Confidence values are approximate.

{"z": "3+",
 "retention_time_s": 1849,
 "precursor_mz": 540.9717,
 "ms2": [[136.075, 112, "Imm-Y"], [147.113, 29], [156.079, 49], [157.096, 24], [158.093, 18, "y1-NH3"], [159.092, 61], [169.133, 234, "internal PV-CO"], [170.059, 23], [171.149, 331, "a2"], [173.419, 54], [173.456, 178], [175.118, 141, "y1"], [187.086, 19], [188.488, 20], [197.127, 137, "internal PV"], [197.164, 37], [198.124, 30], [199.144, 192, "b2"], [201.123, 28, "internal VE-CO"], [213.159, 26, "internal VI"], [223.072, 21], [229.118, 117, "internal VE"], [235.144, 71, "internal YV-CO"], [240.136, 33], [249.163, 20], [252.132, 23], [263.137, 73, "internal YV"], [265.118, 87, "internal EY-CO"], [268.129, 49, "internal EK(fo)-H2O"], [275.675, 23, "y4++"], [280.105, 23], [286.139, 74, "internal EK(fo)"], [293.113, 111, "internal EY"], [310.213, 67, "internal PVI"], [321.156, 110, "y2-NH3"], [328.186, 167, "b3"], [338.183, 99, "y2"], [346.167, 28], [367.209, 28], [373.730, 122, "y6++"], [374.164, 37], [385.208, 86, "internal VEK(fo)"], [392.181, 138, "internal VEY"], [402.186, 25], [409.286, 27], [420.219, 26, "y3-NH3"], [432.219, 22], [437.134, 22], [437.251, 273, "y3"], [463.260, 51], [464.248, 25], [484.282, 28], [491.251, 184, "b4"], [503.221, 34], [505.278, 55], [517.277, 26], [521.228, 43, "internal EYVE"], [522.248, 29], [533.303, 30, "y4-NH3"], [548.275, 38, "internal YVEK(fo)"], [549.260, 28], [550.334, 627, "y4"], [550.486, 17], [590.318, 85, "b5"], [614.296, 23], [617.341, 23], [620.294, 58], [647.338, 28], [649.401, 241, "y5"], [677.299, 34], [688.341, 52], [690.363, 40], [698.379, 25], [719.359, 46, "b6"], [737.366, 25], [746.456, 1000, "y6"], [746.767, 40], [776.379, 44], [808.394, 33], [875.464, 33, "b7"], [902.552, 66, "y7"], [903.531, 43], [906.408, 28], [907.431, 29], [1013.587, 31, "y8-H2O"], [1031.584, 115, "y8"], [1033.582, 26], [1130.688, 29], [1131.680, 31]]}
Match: VVEYVEK(fo)PVIVYR (0.90)
Chemical formula: C77H121N17O21 | Calculated monoisotopic mass: 1619.8923 Da | Mass error: +0.6 ppm | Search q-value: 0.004 | From protein: Major outer membrane protein (HMPREF0397_1003, D5RCR8) | Location: 34-46 | Protein's organism: Fusobacterium nucleatum | Precursor neutral mass: 1619.893 Da | Stretches of unproven order: none

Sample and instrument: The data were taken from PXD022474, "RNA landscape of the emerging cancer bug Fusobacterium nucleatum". The sample comes from Fusobacterium nucleatum subsp. nucleatum ATCC 23726. Recorded for this sample: strain: ATCC 23726. The digestion used trypsin. The fragmentation method was HCD, and the measurements were made on Orbitrap Fusion.